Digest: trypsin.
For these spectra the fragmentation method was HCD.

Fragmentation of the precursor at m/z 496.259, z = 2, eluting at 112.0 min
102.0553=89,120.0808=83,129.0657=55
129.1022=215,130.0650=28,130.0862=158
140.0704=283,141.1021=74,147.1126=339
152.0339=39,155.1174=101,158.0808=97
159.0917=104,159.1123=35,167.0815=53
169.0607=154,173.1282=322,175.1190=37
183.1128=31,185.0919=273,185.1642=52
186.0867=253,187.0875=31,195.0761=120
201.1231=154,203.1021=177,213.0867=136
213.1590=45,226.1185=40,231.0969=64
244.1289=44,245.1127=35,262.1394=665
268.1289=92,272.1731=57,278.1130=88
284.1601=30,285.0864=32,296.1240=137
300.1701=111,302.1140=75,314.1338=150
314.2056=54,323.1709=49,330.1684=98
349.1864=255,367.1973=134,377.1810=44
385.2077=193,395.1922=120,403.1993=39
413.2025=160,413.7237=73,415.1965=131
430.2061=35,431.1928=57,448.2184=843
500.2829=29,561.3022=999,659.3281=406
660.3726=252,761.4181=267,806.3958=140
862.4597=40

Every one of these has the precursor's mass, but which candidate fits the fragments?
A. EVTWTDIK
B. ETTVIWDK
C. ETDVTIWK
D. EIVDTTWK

B, which is ETTVIWDK. The b and y ions that match come to 3 for A, 8 for B, 5 for C and 3 for D.

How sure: very strong
Fragment annotation:
- 102.0553: a1
- 129.1022: y1-H2O
- 130.0862: y1-NH3
- 147.1126: y1
- 159.0917: W immonium
- 173.1282: internal TV-CO
- 183.1128: internal TV-H2O
- 185.1642: internal VI-CO
- 201.1231: internal TV
- 203.1021: a2
- 213.0867: b2-H2O
- 213.1590: internal VI
- 231.0969: b2
- 244.1289: y2-H2O
- 245.1127: y2-NH3
- 262.1394: y2
- 272.1731: internal IW-CO
- 300.1701: internal IW
- 302.1140: internal WD
- 314.1338: b3-H2O
- 314.2056: internal TVI
- 413.2025: b4-H2O
- 415.1965: internal IWD
- 430.2061: y3-H2O
- 431.1928: y3-NH3
- 448.2184: y3
- 500.2829: internal TVIW
- 561.3022: y4
- 660.3726: y5
- 761.4181: y6
- 862.4597: y7